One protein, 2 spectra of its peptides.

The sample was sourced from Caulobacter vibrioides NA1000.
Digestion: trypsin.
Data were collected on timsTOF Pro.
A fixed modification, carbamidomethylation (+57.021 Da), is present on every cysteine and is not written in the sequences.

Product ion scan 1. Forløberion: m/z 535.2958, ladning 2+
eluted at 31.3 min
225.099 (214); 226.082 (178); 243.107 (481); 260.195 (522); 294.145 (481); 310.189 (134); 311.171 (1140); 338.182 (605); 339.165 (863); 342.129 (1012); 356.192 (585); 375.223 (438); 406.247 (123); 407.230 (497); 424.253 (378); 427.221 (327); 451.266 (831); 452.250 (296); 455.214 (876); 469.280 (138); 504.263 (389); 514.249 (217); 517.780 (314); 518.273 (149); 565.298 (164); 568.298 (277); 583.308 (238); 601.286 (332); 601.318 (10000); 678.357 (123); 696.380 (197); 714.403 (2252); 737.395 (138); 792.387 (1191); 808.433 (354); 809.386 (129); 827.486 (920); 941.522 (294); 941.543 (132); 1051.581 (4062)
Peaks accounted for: 260.195 -> y2, 375.223 -> y3, 504.263 -> y4, 601.318 -> y5, 714.403 -> y6, 827.486 -> y7, 941.522 -> y8, 243.107 -> b2, 356.192 -> b3, 469.280 -> b4, 583.308 -> y5-H2O, 696.380 -> y6-H2O, 225.099 -> b2-H2O, 226.082 -> b2-NH3, 338.182 -> b3-H2O, 339.165 -> b3-NH3, 451.266 -> b4-H2O, 452.250 -> b4-NH3, 678.357 -> b6-NH3, 792.387 -> b7-H2O, 342.129 -> internal-PED, 455.214 -> internal-IPED
Interpretation: QNIIPEDLK [99%]

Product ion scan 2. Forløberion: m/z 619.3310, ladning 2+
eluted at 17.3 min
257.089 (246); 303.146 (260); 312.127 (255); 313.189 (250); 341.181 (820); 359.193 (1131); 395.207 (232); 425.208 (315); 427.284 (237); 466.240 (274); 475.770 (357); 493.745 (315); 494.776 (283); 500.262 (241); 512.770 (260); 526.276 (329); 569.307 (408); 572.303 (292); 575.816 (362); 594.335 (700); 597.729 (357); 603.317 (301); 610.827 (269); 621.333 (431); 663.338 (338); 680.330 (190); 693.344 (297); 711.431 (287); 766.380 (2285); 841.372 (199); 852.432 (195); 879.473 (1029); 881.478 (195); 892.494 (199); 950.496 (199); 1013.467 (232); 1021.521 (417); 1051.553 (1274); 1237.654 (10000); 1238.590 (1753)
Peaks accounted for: 594.335 -> y5, 766.380 -> y7, 879.473 -> y8, 950.496 -> y9, 1051.553 -> y10, 526.276 -> y10++, 575.816 -> y11++, 359.193 -> b4, 341.181 -> b4-H2O, 610.827 -> p-NH3++, 1237.654 -> p
Interpretation: SVTAIGDRYGAK [99%]

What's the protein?
N-acyl-L-amino acid amidohydrolase (CCNA_02540, A0A0H3C9C6).

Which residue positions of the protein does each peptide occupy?
QNIIPEDLK (284-292), SVTAIGDRYGAK (315-326).

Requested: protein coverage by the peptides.
The peptides cover 21 of the 432 residues, i.e. 5%.